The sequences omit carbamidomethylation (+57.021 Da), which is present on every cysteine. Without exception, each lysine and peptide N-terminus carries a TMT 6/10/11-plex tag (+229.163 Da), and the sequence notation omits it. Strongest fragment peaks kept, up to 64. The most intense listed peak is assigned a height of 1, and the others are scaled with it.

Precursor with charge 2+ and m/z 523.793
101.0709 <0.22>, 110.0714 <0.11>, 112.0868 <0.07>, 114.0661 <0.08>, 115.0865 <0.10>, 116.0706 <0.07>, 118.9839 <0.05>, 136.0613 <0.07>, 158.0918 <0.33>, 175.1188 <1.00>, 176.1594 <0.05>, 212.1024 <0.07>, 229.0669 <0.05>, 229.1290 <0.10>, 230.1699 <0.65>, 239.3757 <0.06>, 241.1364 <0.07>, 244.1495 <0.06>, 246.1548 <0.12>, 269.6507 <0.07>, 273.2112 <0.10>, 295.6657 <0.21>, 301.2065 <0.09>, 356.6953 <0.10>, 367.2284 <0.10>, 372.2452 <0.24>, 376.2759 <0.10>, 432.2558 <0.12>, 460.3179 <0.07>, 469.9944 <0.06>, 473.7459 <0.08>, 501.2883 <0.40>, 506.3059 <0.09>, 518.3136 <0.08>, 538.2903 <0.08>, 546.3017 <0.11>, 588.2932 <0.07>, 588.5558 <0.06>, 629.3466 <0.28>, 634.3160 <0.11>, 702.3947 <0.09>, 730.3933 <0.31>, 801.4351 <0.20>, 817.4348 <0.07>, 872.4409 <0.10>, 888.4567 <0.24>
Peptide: AAEQTAAR (confidence 99%)
PTMs: only the fixed ones; Elemental formula: C40[13C]4H76N13[15N]O15; Bonds covered: 7 of 7; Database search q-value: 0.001; From protein: Exosome complex component 10 (EXOSC10, Q01780); Species: Homo sapiens; Measured neutral mass: 1045.571 Da; Order not fixed by the main ion series: none
Annotated peaks: 101.0709 [imm Q], 112.0868 [imm R-NH3], 158.0918 [y1-NH3], 175.1188 [y1], 229.1290 [y2-NH3], 230.1699 [intact tag], 246.1548 [y2], 273.2112 [a1], 301.2065 [b1], 372.2452 [b2], 501.2883 [b3], 546.3017 [y5], 629.3466 [b4], 702.3947 [a5], 730.3933 [b5], 801.4351 [b6]

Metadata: The material is from Homo sapiens. Experimental condition: strain: HepaRG. The digesting enzyme was trypsin.